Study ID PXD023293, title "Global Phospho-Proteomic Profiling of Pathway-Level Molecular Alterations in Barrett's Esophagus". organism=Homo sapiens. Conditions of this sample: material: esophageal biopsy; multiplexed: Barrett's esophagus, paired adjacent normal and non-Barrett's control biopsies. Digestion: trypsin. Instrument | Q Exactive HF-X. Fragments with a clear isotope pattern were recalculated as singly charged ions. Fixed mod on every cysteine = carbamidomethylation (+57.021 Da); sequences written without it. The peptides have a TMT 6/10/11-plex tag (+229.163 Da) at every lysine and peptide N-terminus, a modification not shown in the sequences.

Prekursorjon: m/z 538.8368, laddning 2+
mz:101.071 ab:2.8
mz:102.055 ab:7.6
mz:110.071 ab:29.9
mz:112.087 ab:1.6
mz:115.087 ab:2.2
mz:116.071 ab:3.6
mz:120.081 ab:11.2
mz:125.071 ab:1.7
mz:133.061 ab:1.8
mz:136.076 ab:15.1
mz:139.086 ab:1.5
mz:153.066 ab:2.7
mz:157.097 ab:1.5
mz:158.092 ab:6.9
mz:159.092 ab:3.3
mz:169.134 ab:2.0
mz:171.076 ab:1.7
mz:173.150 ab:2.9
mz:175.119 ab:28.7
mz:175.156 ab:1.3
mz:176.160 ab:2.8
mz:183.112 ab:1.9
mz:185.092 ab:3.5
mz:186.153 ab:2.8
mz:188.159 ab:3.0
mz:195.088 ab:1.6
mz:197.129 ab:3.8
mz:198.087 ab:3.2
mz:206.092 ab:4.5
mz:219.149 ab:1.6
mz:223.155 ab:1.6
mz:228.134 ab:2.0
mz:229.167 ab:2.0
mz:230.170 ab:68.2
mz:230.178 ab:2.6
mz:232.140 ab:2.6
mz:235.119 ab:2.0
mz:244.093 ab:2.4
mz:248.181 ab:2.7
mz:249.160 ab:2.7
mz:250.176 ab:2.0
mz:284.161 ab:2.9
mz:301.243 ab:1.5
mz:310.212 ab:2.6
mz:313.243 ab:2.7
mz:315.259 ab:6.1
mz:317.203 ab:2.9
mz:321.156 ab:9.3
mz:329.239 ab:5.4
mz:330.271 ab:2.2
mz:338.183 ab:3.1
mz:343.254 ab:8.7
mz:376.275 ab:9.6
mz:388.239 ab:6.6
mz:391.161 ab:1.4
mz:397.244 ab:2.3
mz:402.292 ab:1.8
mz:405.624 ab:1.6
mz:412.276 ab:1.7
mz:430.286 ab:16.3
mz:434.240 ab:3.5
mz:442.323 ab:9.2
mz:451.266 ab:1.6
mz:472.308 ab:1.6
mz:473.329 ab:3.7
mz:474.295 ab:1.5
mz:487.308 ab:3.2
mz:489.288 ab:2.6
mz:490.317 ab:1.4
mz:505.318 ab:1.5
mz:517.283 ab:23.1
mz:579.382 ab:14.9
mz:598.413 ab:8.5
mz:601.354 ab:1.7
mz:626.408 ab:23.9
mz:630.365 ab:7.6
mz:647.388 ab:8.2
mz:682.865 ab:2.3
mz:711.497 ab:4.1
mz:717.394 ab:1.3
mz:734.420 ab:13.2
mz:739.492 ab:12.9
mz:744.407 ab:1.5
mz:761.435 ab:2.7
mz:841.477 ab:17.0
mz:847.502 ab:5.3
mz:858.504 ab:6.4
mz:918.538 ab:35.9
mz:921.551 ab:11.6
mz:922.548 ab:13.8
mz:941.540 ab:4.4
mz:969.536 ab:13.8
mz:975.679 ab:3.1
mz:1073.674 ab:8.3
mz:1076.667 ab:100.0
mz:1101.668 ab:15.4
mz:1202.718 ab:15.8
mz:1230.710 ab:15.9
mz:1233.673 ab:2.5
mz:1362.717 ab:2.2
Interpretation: LSPVLYR
Estimated probability: 0.95
Alternative assignments: none
Modifications: only the fixed ones
Formula: C48[13C]4H86N11[15N]O12
Mass error: -0.2 ppm
Share of listed intensity explained: 47%
Cleavages seen: 5 of 6
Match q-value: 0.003
Taxon: Homo sapiens
Precursor neutral mass: 1075.659 Da
Assignments:
  112.09 R-NH3 immonium
  136.08 Y immonium
  158.09 y1-NH3
  175.12 y1
  230.17 cleaved tag
  284.16 int(SPV)
  310.21 int(PVL)
  315.26 a1
  321.16 y2-NH3
  338.18 y2
  343.25 b1
  397.24 int(SPVL)
  402.29 a2
  412.28 b2-H2O
  430.29 b2
  434.24 y3-NH3
  451.27 y3
  598.41 a4
  626.41 b4
  630.37 y5-NH3
  647.39 y5
  711.50 a5
  717.39 y6-NH3
  734.42 y6
  739.49 b5
  1076.67 p